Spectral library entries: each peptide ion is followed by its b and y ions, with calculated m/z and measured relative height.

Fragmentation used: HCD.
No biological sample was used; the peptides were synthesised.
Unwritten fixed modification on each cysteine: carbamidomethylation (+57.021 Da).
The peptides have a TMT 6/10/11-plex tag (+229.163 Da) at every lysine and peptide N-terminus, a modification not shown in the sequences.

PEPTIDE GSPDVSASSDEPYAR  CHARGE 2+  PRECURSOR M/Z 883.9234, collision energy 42
175.119	46	y1
246.156	7	y2
287.192	30	b1
374.224	38	b2
409.219	2	y3
506.272	100	y4
586.303	82	b4
635.315	64	y5
685.372	17	b5
750.342	3	y6
772.404	16	b6
837.374	3	y7
843.441	8	b7
924.406	5	y8
930.473	3	b8
995.443	4	y9
1017.505	1	b9
1082.475	5	y10
1132.532	15	b10
1181.543	16	y11
1261.575	6	b11
1296.570	2	y12
1393.623	5	y13

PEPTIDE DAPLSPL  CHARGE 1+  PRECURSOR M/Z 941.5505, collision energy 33
229.155	20	y2
316.187	14	y3
345.197	56	b1
416.234	90	b2
513.287	30	b3
526.324	9	y5
597.361	4	y6
626.371	67	b4
713.403	100	b5

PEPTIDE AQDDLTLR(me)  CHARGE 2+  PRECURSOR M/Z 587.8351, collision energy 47
189.135	100	y1
301.207	24	b1
302.219	9	y2
403.266	5	y3
429.266	16	b2
516.350	32	y4
544.293	27	b3
631.377	17	y5
659.320	100	b4
746.404	3	y6
772.404	18	b5
873.452	7	b6
874.463	4	y7

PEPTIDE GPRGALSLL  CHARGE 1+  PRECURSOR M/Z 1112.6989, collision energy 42
245.186	2	y2
287.192	100	b1
384.244	10	b2
540.346	38	b3
597.367	10	b4
668.404	6	b5
781.488	10	b6
826.515	13	y8
868.520	8	b7
981.604	11	b8

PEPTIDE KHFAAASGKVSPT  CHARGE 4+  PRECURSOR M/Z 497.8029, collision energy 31
120.066	2	y1
217.118	46	y2
291.190	2	b3^3
294.218	1	b1^2
304.150	7	y3
314.869	2	b4^3
338.548	4	b5^3
362.227	2	b6^3
362.747	4	b2^2
410.245	1	b8^3
436.281	7	b3^2
471.800	9	b4^2
507.318	10	b5^2
529.331	48	b9^3
542.837	10	b6^2
562.354	54	b10^3
586.353	5	b7^2
591.364	100	b11^3

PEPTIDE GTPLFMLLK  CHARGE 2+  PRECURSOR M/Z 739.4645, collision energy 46
287.192	83	b1
376.276	73	y1
388.239	100	b2
485.292	5	b3
489.360	39	y2
598.376	58	b4
602.444	20	y3
733.484	11	y4
745.445	45	b5
876.485	17	b6
880.553	7	y5
989.569	5	b7
993.637	1	y6
1090.690	2	y7

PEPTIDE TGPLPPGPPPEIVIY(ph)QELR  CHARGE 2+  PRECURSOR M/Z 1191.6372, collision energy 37
175.119	11	y1
288.203	10	y2
331.218	17	b1
388.239	25	b2
485.292	10	b3
545.304	3	y4
598.376	100	b4
695.429	12	b5
718.863	6	y11^2
767.389	11	y12^2
788.334	6	y5
844.426	4	y14^2
849.503	24	b7
892.953	41	y15^2
901.418	4	y6
946.556	3	b8
1000.486	7	y7
1113.570	7	y8
1339.666	10	y10
1436.719	15	y11
1533.771	15	y12
1590.793	27	y13
1784.898	4	y15